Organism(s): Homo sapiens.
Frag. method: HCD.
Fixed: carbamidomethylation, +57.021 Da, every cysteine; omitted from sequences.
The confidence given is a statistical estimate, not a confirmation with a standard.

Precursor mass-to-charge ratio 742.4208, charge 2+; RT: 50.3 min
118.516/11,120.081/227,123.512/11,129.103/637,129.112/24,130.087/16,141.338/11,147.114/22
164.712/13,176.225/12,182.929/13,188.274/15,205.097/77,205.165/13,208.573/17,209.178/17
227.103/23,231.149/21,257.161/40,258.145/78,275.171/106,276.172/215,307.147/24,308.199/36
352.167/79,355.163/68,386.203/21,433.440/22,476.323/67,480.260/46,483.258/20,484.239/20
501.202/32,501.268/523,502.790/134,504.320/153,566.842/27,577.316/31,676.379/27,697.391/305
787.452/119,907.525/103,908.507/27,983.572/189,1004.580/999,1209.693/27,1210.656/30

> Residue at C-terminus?
Lysine, symbol K.

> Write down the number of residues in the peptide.
13 residues in total.

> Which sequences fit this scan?
- FGFKPPIPVPEQK (confidence 99%)

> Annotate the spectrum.
imm. F at 120.081 | y1-H2O at 129.103 | y1-NH3 at 130.087 | y1 at 147.114 | b2 at 205.097 | internal PE at 227.103 | y2-H2O at 257.161 | y2-NH3 at 258.145 | y2 at 275.171 | internal FK at 276.172 | internal PPI at 308.199 | b3 at 352.167 | internal PEQ at 355.163 | y3-H2O at 386.203 | b4 at 480.260 | y4-H2O at 483.258 | y4-NH3 at 484.239 | y4 at 501.268 | y9^2 at 502.790 | internal PPIPV at 504.320 | y10^2 at 566.842 | b5 at 577.316 | y6 at 697.391 | b7 at 787.452 | y8 at 907.525 | b9 at 983.572 | y9 at 1004.580

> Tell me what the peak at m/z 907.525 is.
The ion at m/z 907.525 is y8, corresponding to the last 8 residues (PIPVPEQK), charge 1+.

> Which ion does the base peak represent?
m/z 1004.580 is identified as y9, representing the last 9 residues (PPIPVPEQK), charge 1+.

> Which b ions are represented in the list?
b2, b3, b4, b5, b7 and b9.

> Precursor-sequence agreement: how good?
The calculated value is m/z 742.4190, and the resulting error is +2.4 ppm.